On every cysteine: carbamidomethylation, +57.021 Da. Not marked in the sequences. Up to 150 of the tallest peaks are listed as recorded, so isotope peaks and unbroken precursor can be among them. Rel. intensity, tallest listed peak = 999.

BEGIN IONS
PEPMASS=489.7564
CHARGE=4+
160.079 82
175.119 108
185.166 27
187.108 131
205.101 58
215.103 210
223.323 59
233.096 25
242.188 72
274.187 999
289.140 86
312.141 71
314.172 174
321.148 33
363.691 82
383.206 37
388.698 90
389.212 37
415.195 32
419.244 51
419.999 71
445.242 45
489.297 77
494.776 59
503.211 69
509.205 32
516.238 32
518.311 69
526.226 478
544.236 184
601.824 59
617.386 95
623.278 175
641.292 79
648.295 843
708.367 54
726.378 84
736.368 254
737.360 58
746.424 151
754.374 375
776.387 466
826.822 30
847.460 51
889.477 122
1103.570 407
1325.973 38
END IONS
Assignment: EEREPLVDVIKGSDDVR
Confidence in the match: 0.99
Alternative assignments: none found
Molecular formula: C82H138N24O31 | Theoretical neutral mass: 1954.9960 Da | Mass error: +0.3 ppm | Intensity explained: 82% | Protein: Heat shock protein Hsp20 (hsp20-4, A0A060HNB5) | Location: 101-117 | Organism: Nitrososphaera viennensis | Neutral mass: 1954.996 Da | Order taken from the database: E1-R3, G12-D14
Peak labels: 175.119 y1; 187.108 internal VD-CO; 215.103 internal VD; 242.188 internal IK; 274.187 y2; 312.141 b5-H2O++; 314.172 internal VDV; 321.148 b5++; 383.206 internal REP; 388.698 y7++; 389.212 y3; 415.195 b3; 445.242 y8++; 494.776 y9++; 516.238 a4; 526.226 b4-H2O; 544.236 b4; 601.824 y11++; 623.278 b5-H2O; 641.292 b5; 648.295 y6; 726.378 a6; 736.368 b6-H2O; 754.374 b6; 776.387 y7; 889.477 y8; 1103.570 y10

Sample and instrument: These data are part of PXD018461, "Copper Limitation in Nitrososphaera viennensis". Species of origin: Nitrososphaera viennensis EN76. Enzyme: trypsin. The instrument used was Q Exactive Plus. Processing: isotope clusters collapsed and converted to charge 1; other peaks left as measured.